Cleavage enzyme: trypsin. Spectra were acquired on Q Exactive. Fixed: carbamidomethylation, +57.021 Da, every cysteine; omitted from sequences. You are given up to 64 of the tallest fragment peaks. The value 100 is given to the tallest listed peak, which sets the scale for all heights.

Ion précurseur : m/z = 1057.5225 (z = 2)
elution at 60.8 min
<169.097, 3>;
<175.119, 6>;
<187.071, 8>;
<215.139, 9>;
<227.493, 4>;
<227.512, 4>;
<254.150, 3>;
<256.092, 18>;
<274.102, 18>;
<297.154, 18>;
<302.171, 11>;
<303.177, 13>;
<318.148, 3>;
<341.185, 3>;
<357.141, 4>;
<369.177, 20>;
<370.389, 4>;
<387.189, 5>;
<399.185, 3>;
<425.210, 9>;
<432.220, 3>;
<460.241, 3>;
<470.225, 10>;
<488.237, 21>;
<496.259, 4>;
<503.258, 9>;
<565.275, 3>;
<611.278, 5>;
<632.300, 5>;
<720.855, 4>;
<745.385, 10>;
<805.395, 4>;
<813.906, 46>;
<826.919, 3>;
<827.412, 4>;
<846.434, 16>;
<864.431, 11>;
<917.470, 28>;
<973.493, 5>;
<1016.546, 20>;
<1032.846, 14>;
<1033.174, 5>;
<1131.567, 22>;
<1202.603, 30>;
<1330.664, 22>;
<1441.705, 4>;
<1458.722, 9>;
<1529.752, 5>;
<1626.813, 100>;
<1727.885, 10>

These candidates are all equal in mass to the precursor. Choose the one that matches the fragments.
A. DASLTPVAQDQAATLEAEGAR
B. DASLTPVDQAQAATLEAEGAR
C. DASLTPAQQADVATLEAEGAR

C fits best. b and y ion matches: 17 for A, 17 for B and 21 for C.

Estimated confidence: 99%
Ion assignments:
PA internal 169.097
y1 175.119
b2 187.071
LT internal 215.139
b3-H2O 256.092
b3 274.102
PAQ internal 297.154
SLT internal 302.171
y3 303.177
b4-H2O 369.177
b4 387.189
y4 432.220
a5 460.241
b5-H2O 470.225
b5 488.237
y5 503.258
PAQQAD internal 611.278
y6 632.300
y14-H2O++ 720.855
y7 745.385
y16-NH3++ 805.395
y16++ 813.906
y8 846.434
y17++ 864.431
y9 917.470
y10 1016.546
y11 1131.567
y12 1202.603
y13 1330.664
y14-NH3 1441.705
y14 1458.722
y15 1529.752
y16 1626.813